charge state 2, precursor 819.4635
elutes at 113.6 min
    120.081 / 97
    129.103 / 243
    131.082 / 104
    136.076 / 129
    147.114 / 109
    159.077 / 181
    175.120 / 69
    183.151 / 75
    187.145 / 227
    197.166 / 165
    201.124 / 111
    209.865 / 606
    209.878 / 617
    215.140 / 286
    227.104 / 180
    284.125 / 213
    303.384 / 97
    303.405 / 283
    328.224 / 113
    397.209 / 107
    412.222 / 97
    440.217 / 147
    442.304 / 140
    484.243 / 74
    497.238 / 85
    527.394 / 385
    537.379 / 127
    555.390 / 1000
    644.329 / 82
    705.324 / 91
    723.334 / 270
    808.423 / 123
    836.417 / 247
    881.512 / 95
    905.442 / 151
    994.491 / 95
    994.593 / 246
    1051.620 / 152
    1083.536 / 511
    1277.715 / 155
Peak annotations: 644.33 is y7, 1083.54 is y12, 442.30 is b4, 555.39 is b5 +I, 881.51 is b9, 994.59 is b10 +I, 1051.62 is b11 +G, 1277.72 is b13 +PE, 537.38 is b5-H2O, 527.39 is a5, 284.13 is int GPE, 328.22 is int TLI, 397.21 is int IGPE, 440.22 is int PGDGI, 497.24 is int PGDGIG
Call: KVTLIPGDGIGPEISAA (prob. 90%)
Formula: C73H124N18O24
Mass error: +5.4 ppm
Share of listed intensity explained: 43%
Bond coverage: 6 of 16
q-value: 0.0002
Organism: Drosophila melanogaster
Measured neutral mass: 1636.912 Da
Residues whose order the peaks leave open: K1-L4, P6-G9, P12-E13, I14-A17

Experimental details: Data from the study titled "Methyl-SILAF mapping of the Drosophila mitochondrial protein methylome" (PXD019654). The analysed material came from Drosophila melanogaster. Digested with trypsin. MS2 fragmentation method: HCD.